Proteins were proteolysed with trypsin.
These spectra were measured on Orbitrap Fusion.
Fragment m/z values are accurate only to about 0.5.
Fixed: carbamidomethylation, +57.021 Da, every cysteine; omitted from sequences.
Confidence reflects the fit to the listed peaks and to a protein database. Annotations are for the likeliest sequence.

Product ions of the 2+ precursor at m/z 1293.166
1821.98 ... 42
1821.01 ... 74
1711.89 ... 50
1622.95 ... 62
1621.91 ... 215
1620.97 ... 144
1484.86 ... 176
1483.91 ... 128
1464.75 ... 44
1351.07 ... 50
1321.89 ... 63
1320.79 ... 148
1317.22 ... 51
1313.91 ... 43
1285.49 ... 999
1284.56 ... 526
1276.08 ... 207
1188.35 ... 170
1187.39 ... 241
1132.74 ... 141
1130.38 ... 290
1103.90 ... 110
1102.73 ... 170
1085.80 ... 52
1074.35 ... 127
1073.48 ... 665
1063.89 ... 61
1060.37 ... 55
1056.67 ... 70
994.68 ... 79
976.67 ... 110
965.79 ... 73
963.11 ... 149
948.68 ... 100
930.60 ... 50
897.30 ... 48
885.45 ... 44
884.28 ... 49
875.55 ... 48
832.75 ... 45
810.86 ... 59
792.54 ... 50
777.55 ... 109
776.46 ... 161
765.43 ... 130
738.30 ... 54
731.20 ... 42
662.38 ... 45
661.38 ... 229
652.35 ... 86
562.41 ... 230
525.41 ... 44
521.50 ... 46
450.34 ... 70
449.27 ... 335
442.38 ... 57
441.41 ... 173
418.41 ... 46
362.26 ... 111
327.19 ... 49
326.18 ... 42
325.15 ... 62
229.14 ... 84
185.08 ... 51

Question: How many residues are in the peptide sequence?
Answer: The peptide is 23 residues long.

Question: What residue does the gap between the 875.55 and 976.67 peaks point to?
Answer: The step is 101.12; threonine (T) has residue mass 101.05 and matches it.

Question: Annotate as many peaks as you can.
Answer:
m/z 185.08: a2+
m/z 327.19: b3+
m/z 362.26: y3+
m/z 441.41: b4+
m/z 442.38: b4+ iso1
m/z 449.27: y4+
m/z 450.34: y4+ iso1
m/z 521.50: b5-NH3+
m/z 562.41: y5+
m/z 652.35: b6+
m/z 661.38: y6+
m/z 662.38: y6+ iso1
m/z 765.43: b7+
m/z 776.46: y7+
m/z 875.55: y8+
m/z 948.68: b9-NH3+
m/z 963.11: b17++
m/z 965.79: b9+
m/z 976.67: y9+
m/z 1073.48: y19++
m/z 1085.80: b10-NH3+
m/z 1102.73: b10+
m/z 1103.90: b10+ iso1
m/z 1130.38: y20++
m/z 1187.39: y21++
m/z 1284.56: p-H2O++
m/z 1320.79: y12+
m/z 1321.89: y12+ iso1
m/z 1483.91: y13+
m/z 1620.97: y14+
m/z 1821.01: y16+
m/z 1821.98: y16+ iso1

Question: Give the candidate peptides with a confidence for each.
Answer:
1. VINNPNITVHYNTETVDVLSNTK, firm, 99%

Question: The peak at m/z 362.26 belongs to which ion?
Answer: At m/z 362.26: y3+, corresponding to the last 3 residues (NTK), charge 1+.

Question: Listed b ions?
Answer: b3, b4, b6, b7, b9, b10 and b17.

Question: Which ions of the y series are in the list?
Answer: y3, y4, y5, y6, y7, y8, y9, y12, y13, y14, y16, y19, y20 and y21.